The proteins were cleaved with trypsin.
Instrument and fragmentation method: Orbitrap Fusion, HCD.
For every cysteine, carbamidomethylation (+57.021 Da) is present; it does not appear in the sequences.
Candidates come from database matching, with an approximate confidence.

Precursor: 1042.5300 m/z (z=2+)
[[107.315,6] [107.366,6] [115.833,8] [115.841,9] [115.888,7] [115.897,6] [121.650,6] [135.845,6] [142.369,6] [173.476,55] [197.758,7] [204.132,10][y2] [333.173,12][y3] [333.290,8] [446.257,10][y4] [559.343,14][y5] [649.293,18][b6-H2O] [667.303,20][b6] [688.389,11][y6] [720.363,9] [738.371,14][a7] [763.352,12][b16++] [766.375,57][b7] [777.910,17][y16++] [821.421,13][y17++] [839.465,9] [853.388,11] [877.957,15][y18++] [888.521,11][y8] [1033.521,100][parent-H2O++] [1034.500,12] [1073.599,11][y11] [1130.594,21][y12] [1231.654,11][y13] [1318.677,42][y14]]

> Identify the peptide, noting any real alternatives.
EAELSHVSTGGGASLELLEGK (confidence 0.99)

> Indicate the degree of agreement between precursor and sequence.
Theory gives m/z 1042.5289; the error is then +1.0 ppm.